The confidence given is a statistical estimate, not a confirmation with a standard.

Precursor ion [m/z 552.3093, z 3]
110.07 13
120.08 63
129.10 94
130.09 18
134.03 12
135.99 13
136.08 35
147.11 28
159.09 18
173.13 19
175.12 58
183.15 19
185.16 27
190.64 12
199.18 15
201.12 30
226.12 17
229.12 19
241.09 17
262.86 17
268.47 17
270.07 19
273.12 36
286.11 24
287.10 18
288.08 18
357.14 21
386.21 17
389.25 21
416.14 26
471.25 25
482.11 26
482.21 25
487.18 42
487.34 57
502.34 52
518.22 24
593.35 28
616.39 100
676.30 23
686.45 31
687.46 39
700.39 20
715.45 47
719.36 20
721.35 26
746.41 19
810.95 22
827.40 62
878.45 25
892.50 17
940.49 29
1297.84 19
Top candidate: (fo)-QEALKNDLVEALKR [90%]
Modifications: formylation on the N-terminus; Theoretical neutral mass: 1653.9050 Da; Precursor error: +0.7 ppm; Bond coverage: 8 of 13; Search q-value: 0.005; From protein: F-actin-capping protein subunit beta (CAPZB, P47756); Location: 255-268; Observed mass: 1653.906 Da
Annotated peaks: 175.12 = y1, 286.11 = b2, 357.14 = b3, 487.34 = y4, 593.35 = y10²⁺, 616.39 = y5, 715.45 = y6, 827.40 = b7, 940.49 = b8

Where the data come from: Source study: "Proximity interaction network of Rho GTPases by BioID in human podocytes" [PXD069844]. Organism(s): Homo sapiens. Experimental condition: material: immortalized podocytes, streptavidin pulldown; treatment: BioID bait Cdc42; genotype: wild type. Digestion of the proteins employed trypsin. The spectra were recorded on Orbitrap Fusion.